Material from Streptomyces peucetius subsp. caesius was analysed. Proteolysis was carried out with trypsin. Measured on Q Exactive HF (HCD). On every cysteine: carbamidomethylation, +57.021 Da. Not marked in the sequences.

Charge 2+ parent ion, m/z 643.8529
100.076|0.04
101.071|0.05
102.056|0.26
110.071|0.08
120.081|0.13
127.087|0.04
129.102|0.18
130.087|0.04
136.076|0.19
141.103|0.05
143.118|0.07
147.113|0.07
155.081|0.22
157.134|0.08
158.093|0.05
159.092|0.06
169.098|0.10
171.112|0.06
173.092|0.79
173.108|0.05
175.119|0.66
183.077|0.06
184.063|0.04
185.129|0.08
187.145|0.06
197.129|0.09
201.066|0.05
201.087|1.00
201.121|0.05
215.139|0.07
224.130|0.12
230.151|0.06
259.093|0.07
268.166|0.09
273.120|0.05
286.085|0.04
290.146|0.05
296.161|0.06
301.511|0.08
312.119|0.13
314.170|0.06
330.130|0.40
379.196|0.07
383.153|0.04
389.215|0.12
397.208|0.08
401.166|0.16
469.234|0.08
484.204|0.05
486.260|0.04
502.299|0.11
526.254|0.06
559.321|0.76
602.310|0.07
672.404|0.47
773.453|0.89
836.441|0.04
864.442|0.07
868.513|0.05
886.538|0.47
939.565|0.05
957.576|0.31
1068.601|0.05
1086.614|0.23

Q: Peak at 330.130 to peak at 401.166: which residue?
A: They sit 71.036 apart, and that matches alanine (A) (residue mass 71.037).

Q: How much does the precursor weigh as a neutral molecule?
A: First m/z − 1.00728, then × 2: 1285.691 Da.

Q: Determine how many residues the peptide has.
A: 12 amino acid residues.

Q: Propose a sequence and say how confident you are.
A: AEEALTLGLVDR
Match confidence: 0.99

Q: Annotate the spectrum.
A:
- 175.12: y(1)
- 290.15: y(2)
- 389.22: y(3)
- 502.30: y(4)
- 559.32: y(5)
- 672.40: y(6)
- 773.45: y(7)
- 886.54: y(8)
- 957.58: y(9)
- 1086.61: y(10)
- 201.09: b(2)
- 330.13: b(3)
- 401.17: b(4)
- 158.09: y(1)-NH3
- 273.12: y(2)-NH3
- 939.57: y(9)-H2O
- 1068.60: y(10)-H2O
- 183.08: b(2)-H2O
- 312.12: b(3)-H2O
- 383.15: b(4)-H2O
- 173.09: a(2)
- 143.12: int. LG-CO
- 157.13: int. AL-CO
- 171.11: int. LG
- 185.13: int. AL
- 187.15: int. LT-CO
- 197.13: int. LT-H2O
- 215.14: int. LT
- 259.09: int. EE
- 296.16: int. EAL-H2O
- 314.17: int. EAL
- 102.06: Imm-E

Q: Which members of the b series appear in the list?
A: b2, b3 and b4.

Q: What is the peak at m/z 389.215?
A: Assignment for m/z 389.215: y(3), i.e. the last 3 residues (VDR), charge 1+.